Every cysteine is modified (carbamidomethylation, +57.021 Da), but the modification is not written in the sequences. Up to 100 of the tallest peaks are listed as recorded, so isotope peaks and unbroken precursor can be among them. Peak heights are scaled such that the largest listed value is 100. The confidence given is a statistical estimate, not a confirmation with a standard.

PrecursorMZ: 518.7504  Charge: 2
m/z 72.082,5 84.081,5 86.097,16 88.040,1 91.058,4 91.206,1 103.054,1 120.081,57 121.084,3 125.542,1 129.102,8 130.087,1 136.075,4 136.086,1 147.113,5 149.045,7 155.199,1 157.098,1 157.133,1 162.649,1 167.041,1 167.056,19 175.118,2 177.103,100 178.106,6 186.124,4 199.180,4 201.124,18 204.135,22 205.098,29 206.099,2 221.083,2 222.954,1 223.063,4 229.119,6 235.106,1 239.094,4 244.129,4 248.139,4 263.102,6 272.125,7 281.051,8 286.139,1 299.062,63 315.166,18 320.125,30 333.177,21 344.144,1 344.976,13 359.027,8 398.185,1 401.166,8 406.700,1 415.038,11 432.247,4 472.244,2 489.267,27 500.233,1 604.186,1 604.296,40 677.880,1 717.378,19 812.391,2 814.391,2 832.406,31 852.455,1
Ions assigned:
147.113: y1 +K
204.135: y2 +G
333.177: y3 +E
432.247: y4 +V
489.267: y5 +G
604.296: y6 +D
717.378: y7 +I
832.406: y8 +D
205.098: b2 +GF
320.125: b3 +D
129.102: y1-H2O
130.087: y1-NH3
186.124: y2-H2O
315.166: y3-H2O
472.244: y5-NH3
814.391: y8-H2O
177.103: a2
157.098: GV internal
201.124: DI-CO internal
229.119: DI internal
263.102: FD internal
272.125: DGV internal
286.139: IDG internal
344.144: DID internal
401.166: DIDG internal
72.082: V immonium
84.081: K-NH3 immonium
86.097: L/I immonium
88.040: D immonium
120.081: F immonium
121.084: F immonium M+1
178.106: a2 M+1
206.099: b2 M+1
Candidates, best first:
1. GFDIDGVEGK, 0.99
Modified residues: none; Precursor mass error: -1.0 ppm; Share of listed intensity explained: 74%; Bonds covered: 8 of 9; Neutral mass: 1035.486 Da; Order not fixed by the main ion series: G1-F2

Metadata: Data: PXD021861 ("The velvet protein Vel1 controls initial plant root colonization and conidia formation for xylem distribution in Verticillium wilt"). The sample is from Verticillium dahliae JR2. Conditions of this sample: strain: JR2; material: mycelium; medium: potato dextrose medium; time: 72 h growth; extract: GFP-Trap affinity pull-down. Proteolytic enzyme: trypsin. MS/MS acquired on Q Exactive HF. Where isotope peaks gave a fragment's charge, it was converted to its singly charged m/z.